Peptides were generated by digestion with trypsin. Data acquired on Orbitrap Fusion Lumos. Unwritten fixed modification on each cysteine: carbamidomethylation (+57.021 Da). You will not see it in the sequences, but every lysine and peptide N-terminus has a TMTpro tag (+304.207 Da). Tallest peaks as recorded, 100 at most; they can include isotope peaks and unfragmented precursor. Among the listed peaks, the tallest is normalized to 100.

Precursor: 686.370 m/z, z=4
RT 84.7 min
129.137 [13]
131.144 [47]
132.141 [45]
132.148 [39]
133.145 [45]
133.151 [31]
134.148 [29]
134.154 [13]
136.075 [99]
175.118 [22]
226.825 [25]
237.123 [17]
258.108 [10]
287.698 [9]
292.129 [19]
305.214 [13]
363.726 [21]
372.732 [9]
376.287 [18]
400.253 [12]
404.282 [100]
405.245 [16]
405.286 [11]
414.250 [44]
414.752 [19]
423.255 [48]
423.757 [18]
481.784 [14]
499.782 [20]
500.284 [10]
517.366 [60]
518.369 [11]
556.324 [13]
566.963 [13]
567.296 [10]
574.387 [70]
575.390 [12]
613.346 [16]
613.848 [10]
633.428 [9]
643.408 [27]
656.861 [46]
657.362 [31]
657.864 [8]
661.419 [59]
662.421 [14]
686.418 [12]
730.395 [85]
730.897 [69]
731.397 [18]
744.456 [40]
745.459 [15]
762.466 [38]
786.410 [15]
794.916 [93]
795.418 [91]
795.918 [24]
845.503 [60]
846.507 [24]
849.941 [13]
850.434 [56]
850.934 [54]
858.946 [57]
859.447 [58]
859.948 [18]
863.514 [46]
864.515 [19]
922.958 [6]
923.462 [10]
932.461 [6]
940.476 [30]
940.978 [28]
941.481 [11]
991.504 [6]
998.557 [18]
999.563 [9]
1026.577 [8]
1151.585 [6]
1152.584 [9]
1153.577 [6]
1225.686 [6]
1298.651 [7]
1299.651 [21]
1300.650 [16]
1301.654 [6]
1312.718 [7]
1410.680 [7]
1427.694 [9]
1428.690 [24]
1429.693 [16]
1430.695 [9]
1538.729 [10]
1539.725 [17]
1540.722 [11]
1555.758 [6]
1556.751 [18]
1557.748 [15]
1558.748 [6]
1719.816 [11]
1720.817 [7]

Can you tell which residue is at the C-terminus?
Arginine [R].

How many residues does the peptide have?
Number of residues: 18.

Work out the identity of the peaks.
404.28 is b1 | 136.08 is Imm-Y | 794.92 is y10++ | 795.42 is y10++ iso1 | 730.40 is y9++ | 574.39 is b3 | 730.90 is y9++ iso1 | 845.50 is b6-H2O | 517.37 is b2 | 661.42 is b4 | 859.45 is y11++ iso1 | 858.95 is y11++ | 850.43 is y11-NH3++ | 850.93 is y11-NH3++ iso1 | 131.14 is reporter | 863.51 is b6 | 656.86 is y8++ | 132.14 is reporter | 133.15 is reporter | 744.46 is b5-H2O | 132.15 is reporter | 762.47 is b5 | 133.15 is reporter | 657.36 is y8++ iso1 | 940.48 is y12++ | 134.15 is reporter | 940.98 is y12++ iso1 | 643.41 is b4-H2O | 846.51 is b6-H2O iso1 | 795.92 is y10++ iso2 | 175.12 is y1 | 499.78 is y5++ | 864.52 is b6 iso1 | 292.13 is int(YQ) | 376.29 is a1 | 998.56 is y5 | 731.40 is y9++ iso2 | 859.95 is y11++ iso2 | 613.35 is y7++ | 745.46 is b5-H2O iso1 | 786.41 is y10-NH3++ | 662.42 is b4 iso1 | 129.14 is reporter | 556.32 is y6++ | 134.15 is reporter | 849.94 is y11-H2O++ | 305.21 is intact tag | 575.39 is b3 iso1 | 518.37 is b2 iso1 | 405.29 is b1 iso1 | 941.48 is y12++ iso2 | 258.11 is int(QE) | 500.28 is y5++ iso1 | 613.85 is y7++ iso1 | 633.43 is a4 | 999.56 is y5 iso1 | 1026.58 is b7 | 657.86 is y8++ iso2 | 1312.72 is y8 | 1225.69 is y7

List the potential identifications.
VIGSTTYQEFSNIFEKDR, 0.99